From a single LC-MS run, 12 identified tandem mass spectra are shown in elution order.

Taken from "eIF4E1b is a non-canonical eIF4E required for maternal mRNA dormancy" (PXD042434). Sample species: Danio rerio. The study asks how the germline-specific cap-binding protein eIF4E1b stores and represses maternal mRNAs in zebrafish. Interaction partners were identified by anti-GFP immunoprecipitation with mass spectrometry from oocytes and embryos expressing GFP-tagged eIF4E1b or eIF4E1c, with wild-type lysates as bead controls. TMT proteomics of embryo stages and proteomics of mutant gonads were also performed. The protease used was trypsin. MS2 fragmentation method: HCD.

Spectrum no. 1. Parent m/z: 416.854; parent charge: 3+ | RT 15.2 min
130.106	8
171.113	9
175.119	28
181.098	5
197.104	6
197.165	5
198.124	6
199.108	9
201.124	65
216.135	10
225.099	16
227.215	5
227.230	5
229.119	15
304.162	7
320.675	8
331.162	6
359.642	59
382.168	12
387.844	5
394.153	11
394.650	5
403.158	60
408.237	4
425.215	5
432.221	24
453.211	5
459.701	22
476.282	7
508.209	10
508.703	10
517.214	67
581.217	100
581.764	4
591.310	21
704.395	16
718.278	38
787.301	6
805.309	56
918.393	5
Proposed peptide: SKDLSHC[+45.9877]QER 0.90
Annotation: 175.119 -> y_1, 197.104 -> int SH-28, 198.124 -> b_2-18, 199.108 -> b_2-17, 201.124 -> int LS, 216.135 -> b_2, 225.099 -> int SH, 229.119 -> int DL, 304.162 -> y_2, 331.162 -> b_3, 359.642 -> y_5(2+), 387.844 -> y_9(3+), 394.153 -> y_6-18(2+), 394.650 -> y_6-17(2+), 403.158 -> y_6(2+), 432.221 -> y_3, 453.211 -> int DLSH, 459.701 -> y_7(2+), 508.209 -> y_8-18(2+), 508.703 -> y_8-17(2+), 517.214 -> y_8(2+), 581.217 -> y_4, 718.278 -> y_5, 787.301 -> y_6-18, 805.309 -> y_6, 918.393 -> y_7

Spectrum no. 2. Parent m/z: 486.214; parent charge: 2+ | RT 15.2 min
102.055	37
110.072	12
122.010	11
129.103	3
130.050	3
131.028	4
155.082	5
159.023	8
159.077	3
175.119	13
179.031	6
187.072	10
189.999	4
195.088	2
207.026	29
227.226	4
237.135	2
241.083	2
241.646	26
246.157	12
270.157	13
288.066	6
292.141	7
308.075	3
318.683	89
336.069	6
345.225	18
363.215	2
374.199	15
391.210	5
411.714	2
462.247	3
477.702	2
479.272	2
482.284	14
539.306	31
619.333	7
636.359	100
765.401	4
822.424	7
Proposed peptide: C[+45.9877]GEPGHVAR 0.90
Annotation: 102.055 -> Imm-E, 110.072 -> Imm-H, 122.010 -> a_1, 155.082 -> int PG, 159.077 -> int GE-28, 175.119 -> y_1, 179.031 -> a_2, 187.072 -> int GE, 195.088 -> int GH, 207.026 -> b_2, 237.135 -> int HV, 241.646 -> y_4(2+), 246.157 -> y_2, 270.157 -> y_5(2+), 292.141 -> int PGH, 308.075 -> a_3, 318.683 -> y_6(2+), 336.069 -> b_3, 345.225 -> y_3, 374.199 -> y_7-18(2+), 391.210 -> int PGHV, 411.714 -> y_8(2+), 462.247 -> int PGHVA, 477.702 -> p-17(2+), 482.284 -> y_4, 539.306 -> y_5, 619.333 -> y_6-17, 636.359 -> y_6, 765.401 -> y_7, 822.424 -> y_8

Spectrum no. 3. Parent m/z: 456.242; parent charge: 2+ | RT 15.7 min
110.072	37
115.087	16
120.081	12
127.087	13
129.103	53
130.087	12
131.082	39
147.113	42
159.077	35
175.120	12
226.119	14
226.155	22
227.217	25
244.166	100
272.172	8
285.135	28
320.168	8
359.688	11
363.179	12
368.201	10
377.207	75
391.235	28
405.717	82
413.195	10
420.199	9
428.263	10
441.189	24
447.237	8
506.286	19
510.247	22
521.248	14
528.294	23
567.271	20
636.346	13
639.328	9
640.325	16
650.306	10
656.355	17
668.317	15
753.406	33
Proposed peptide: TGPQHFPK 0.99
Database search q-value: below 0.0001
Annotation: 110.072 -> Imm-H, 120.081 -> Imm-F, 129.103 -> y_1-18, 130.087 -> y_1-17, 131.082 -> a_2, 147.113 -> y_1, 159.077 -> b_2, 226.119 -> int PQ, 226.155 -> y_2-18, 244.166 -> y_2, 285.135 -> int HF, 320.168 -> y_5-17(2+), 363.179 -> int PQH, 377.207 -> y_6(2+), 391.235 -> y_3, 405.717 -> y_7(2+), 413.195 -> int QHF, 420.199 -> int GPQH, 447.237 -> p-18(2+), 510.247 -> int PQHF, 521.248 -> b_5, 528.294 -> y_4, 639.328 -> y_5-17, 640.325 -> a_6, 650.306 -> b_6-18, 656.355 -> y_5, 668.317 -> b_6, 753.406 -> y_6

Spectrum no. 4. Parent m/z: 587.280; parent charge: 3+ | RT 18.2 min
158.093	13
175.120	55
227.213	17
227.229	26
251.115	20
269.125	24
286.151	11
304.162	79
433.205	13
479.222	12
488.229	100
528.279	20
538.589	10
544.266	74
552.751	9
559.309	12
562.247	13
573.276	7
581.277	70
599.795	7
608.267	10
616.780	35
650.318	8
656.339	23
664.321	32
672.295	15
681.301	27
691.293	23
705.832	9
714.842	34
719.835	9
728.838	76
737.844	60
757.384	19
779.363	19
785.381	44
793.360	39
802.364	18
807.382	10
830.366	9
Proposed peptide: ERLEQEQREEEER 0.99
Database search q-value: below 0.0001
Annotation: 158.093 -> y_1-17, 175.120 -> y_1, 269.125 -> b_2-17, 286.151 -> b_2, 304.162 -> y_2, 433.205 -> y_3, 479.222 -> y_7-18(2+), 488.229 -> y_7(2+), 528.279 -> b_4, 544.266 -> y_12(3+), 552.751 -> y_8(2+), 562.247 -> y_4, 581.277 -> p-18(3+), 599.795 -> b_9(2+), 608.267 -> y_9-17(2+), 616.780 -> y_9(2+), 656.339 -> b_5, 664.321 -> b_10(2+), 672.295 -> y_10-18(2+), 681.301 -> y_10(2+), 691.293 -> y_5, 719.835 -> b_11-18(2+), 728.838 -> b_11(2+), 737.844 -> y_11(2+), 757.384 -> a_6, 785.381 -> b_6, 793.360 -> b_12(2+), 807.382 -> y_12-17(2+), 830.366 -> y_6-17

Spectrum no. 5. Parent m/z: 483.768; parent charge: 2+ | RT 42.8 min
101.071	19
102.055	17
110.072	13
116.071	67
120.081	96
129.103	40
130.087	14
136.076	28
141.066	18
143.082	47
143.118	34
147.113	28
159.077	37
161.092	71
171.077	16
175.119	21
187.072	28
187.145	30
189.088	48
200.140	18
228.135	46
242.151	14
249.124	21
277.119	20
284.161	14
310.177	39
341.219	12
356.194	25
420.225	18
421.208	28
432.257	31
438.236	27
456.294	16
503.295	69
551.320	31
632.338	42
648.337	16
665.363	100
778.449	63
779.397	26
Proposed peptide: STINIQYK 0.99
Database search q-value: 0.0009
Annotation: 101.071 -> Imm-Q, 129.103 -> y_1-18, 130.087 -> y_1-17, 136.076 -> Imm-Y, 147.113 -> y_1, 161.092 -> a_2, 171.077 -> b_2-18, 189.088 -> b_2, 284.161 -> b_3-18, 310.177 -> y_2, 341.219 -> int INI, 356.194 -> int NIQ, 420.225 -> y_3-18, 421.208 -> y_3-17, 438.236 -> y_3, 551.320 -> y_4, 648.337 -> y_5-17, 665.363 -> y_5, 778.449 -> y_6

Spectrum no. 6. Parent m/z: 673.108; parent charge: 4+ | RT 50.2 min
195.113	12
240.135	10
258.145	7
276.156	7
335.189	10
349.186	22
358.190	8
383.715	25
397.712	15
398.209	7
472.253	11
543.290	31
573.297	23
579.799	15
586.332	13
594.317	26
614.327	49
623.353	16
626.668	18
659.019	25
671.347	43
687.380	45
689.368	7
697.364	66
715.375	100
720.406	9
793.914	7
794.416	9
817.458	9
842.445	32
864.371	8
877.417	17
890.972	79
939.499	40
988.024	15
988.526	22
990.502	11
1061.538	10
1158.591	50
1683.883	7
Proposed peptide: RESVAATPPPPAAASKPALTEEELEK 0.99
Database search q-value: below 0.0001
Annotation: 195.113 -> int PP, 240.135 -> int PAA, 258.145 -> y_2-18, 276.156 -> y_2, 349.186 -> b_7-18(2+), 358.190 -> b_7(2+), 397.712 -> b_8-18(2+), 472.253 -> b_4, 543.290 -> b_5, 579.799 -> y_10(2+), 586.332 -> a_6, 594.317 -> y_17(3+), 614.327 -> b_6, 626.668 -> y_18(3+), 659.019 -> y_19(3+), 687.380 -> a_7, 697.364 -> b_7-18, 715.375 -> b_7, 793.914 -> y_15(2+), 794.416 -> b_8-18, 842.445 -> y_16(2+), 877.417 -> y_7, 890.972 -> y_17(2+), 939.499 -> y_18(2+), 988.024 -> y_19(2+), 988.526 -> b_10-18, 990.502 -> y_8, 1061.538 -> y_9, 1158.591 -> y_10, 1683.883 -> y_16

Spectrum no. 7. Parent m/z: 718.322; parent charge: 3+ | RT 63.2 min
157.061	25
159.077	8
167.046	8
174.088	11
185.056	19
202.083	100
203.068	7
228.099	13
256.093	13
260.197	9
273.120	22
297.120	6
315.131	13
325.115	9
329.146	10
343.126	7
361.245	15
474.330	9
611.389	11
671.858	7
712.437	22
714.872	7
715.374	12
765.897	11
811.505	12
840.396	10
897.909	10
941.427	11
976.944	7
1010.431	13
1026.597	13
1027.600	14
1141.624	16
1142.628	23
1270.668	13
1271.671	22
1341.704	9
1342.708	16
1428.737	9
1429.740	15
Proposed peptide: SNASDC[+45.9877]TSAEDSQVTHLTLK 0.90
Annotation: 159.077 -> int AS, 174.088 -> a_2, 185.056 -> b_2-17, 202.083 -> b_2, 203.068 -> int SD, 256.093 -> b_3-17, 260.197 -> y_2, 273.120 -> b_3, 343.126 -> b_4-17, 361.245 -> y_3, 474.330 -> y_4, 611.389 -> y_5, 712.437 -> y_6, 714.872 -> y_13(2+), 715.374 -> y_13(2+) isotope, 811.505 -> y_7, 1026.597 -> y_9, 1027.600 -> y_9 isotope, 1141.624 -> y_10, 1270.668 -> y_11, 1341.704 -> y_12, 1428.737 -> y_13

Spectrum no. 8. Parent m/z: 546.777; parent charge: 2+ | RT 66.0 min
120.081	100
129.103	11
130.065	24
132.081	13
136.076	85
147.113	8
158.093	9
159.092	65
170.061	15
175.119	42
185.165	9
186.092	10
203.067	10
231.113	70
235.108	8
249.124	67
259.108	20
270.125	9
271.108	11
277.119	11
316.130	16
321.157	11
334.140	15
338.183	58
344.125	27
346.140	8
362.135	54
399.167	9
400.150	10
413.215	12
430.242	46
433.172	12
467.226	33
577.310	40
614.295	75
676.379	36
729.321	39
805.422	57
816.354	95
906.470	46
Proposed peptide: WTEVFPSAR 0.99
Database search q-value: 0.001
Annotation: 120.081 -> Imm-F, 158.093 -> y_1-17, 159.092 -> Imm-W, 175.119 -> y_1, 270.125 -> b_2-18, 399.167 -> b_3-18, 413.215 -> y_4-17, 430.242 -> y_4, 577.310 -> y_5, 676.379 -> y_6, 805.422 -> y_7, 906.470 -> y_8
Another precursor seems to contribute: EFSDFEYR [z=2] - 277.119 -> b_2, 338.183 -> y_2, 467.226 -> y_3, 614.295 -> y_4, 729.321 -> y_5, 816.354 -> y_6

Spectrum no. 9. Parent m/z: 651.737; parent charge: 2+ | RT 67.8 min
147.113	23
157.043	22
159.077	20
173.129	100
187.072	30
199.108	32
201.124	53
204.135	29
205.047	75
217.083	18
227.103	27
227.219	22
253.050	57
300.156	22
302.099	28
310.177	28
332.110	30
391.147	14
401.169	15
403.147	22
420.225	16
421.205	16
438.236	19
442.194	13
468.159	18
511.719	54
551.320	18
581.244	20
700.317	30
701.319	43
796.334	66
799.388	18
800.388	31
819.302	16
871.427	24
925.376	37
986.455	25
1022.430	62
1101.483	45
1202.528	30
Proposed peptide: C[+45.9877]MPESQLC[+45.9877]DGK 0.90
Annotation: 147.113 -> y_1, 204.135 -> y_2, 253.050 -> a_2, 391.147 -> int QLC[+45.9877], 442.194 -> int PESQ, 468.159 -> y_4, 511.719 -> y_9(2+), 581.244 -> y_5, 796.334 -> y_7, 925.376 -> y_8, 1022.430 -> y_9

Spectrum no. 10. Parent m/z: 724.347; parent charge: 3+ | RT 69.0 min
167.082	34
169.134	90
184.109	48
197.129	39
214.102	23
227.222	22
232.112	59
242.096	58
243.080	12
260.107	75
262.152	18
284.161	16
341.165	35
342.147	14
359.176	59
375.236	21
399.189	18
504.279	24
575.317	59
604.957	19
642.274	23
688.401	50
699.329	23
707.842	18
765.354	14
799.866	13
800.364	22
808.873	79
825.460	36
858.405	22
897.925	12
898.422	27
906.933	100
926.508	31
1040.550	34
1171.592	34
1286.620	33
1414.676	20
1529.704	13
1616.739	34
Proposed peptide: QMVPVSDQDMNTHLAEISR 0.99
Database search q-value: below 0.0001
Annotation: 169.134 -> int VP-28, 197.129 -> int VP, 232.112 -> a_2, 242.096 -> b_2-18, 243.080 -> b_2-17, 260.107 -> b_2, 262.152 -> y_2, 284.161 -> int PVS, 341.165 -> b_3-18, 342.147 -> b_3-17, 359.176 -> b_3, 375.236 -> y_3, 399.189 -> int PVSD, 504.279 -> y_4, 575.317 -> y_5, 604.957 -> y_16(3+), 642.274 -> int PVSDQD, 688.401 -> y_6, 699.329 -> y_12-17(2+), 707.842 -> y_12(2+), 765.354 -> y_13(2+), 799.866 -> y_14-18(2+), 800.364 -> y_14-17(2+), 808.873 -> y_14(2+), 825.460 -> y_7, 858.405 -> y_15(2+), 897.925 -> y_16-18(2+), 898.422 -> y_16-17(2+), 906.933 -> y_16(2+), 926.508 -> y_8, 1040.550 -> y_9, 1171.592 -> y_10, 1286.620 -> y_11, 1414.676 -> y_12, 1529.704 -> y_13, 1616.739 -> y_14

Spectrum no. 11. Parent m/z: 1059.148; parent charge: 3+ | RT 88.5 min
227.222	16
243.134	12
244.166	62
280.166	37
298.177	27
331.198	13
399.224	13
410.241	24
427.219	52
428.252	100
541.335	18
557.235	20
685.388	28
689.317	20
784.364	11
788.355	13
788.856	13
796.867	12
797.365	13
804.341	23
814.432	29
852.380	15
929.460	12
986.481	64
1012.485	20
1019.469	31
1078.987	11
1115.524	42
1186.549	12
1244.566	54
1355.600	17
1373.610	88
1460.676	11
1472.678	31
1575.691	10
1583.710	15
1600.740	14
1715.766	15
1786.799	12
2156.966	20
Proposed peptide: PSIEFDDSKPSWADQVEEEGDEGSLPSPK 0.99
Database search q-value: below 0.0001
Annotation: 243.134 -> int IE, 244.166 -> y_2, 280.166 -> b_3-18, 298.177 -> b_3, 331.198 -> y_3, 399.224 -> a_4, 410.241 -> y_4-18, 427.219 -> b_4, 428.252 -> y_4, 541.335 -> y_5, 557.235 -> int PSWAD, 685.388 -> y_7, 689.317 -> b_6, 788.355 -> b_14(2+), 788.856 -> b_14(2+) isotope, 804.341 -> b_7, 814.432 -> y_8, 852.380 -> b_15(2+), 929.460 -> y_9, 986.481 -> y_10, 1019.469 -> b_9, 1078.987 -> y_20(2+), 1115.524 -> y_11, 1186.549 -> y_22(2+), 1244.566 -> y_12, 1355.600 -> y_13-18, 1373.610 -> y_13, 1460.676 -> b_13, 1472.678 -> y_14, 1575.691 -> b_14, 1583.710 -> y_15-17, 1600.740 -> y_15, 1715.766 -> y_16, 1786.799 -> y_17, 2156.966 -> y_20

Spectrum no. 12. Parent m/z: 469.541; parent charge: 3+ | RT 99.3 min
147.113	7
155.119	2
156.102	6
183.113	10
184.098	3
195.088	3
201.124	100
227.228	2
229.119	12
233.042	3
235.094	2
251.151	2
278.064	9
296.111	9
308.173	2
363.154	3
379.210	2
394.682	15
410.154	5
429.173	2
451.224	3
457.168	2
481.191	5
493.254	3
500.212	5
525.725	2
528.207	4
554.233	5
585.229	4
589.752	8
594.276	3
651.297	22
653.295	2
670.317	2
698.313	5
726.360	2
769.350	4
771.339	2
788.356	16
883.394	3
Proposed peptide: DLAGC[+45.9877]IHGLANC[+45.9877]K 0.90
Annotation: 147.113 -> y_1, 195.088 -> int HG, 201.124 -> a_2, 229.119 -> b_2, 251.151 -> int IH, 278.064 -> int AGC[+45.9877], 296.111 -> y_2, 308.173 -> int IHG, 379.210 -> int HGLA, 394.682 -> y_7(2+), 410.154 -> y_3, 451.224 -> y_8(2+), 457.168 -> int GC[+45.9877]IH, 481.191 -> y_4, 525.725 -> y_9(2+), 554.233 -> y_10(2+), 589.752 -> y_11(2+), 594.276 -> y_5, 651.297 -> y_6, 788.356 -> y_7